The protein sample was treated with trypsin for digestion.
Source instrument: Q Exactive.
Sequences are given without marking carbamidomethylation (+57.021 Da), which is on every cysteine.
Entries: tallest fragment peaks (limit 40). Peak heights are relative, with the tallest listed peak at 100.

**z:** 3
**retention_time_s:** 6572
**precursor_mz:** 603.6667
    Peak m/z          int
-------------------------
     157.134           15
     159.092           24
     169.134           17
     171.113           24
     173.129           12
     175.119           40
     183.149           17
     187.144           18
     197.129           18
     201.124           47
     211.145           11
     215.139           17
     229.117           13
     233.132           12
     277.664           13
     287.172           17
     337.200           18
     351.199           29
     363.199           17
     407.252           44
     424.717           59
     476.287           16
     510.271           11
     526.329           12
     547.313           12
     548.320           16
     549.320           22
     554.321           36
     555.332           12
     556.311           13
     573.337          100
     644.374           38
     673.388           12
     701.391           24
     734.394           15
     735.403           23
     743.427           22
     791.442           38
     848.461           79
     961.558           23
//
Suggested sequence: RLHFFM[+15.9949]IGFAPLTSR 99%
Calculated monoisotopic mass: 1807.9556 Da
Error: +12.5 ppm
Intensity explained: 71%
Backbone bonds with an ion: 11 of 14
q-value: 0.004
Observed mass: 1807.978 Da
Cleavage: one end was not made by the enzyme
Residues the ladder does not order: R1-H3, T13-S14
Marked peaks: [(175.119, "y1 +R"), (363.199, "y3 +TS"), (476.287, "y4 +L"), (573.337, "y5 +P"), (287.172, "y5²⁺"), (644.374, "y6 +A"), (791.442, "y7 +F"), (848.461, "y8 +G"), (961.558, "y9 +I"), (407.252, "b3 +RLH"), (554.321, "b4 +F"), (277.664, "b4²⁺"), (701.391, "b5 +F"), (351.199, "b5²⁺"), (424.717, "b6²⁺ +M[+15.9949]"), (555.332, "y5-H2O"), (556.311, "y5-NH3"), (526.329, "a4"), (171.113, "internal IG"), (183.149, "internal PL-CO"), (187.144, "internal LT-CO"), (197.129, "internal LT-H2O"), (211.145, "internal PL"), (215.139, "internal LT")]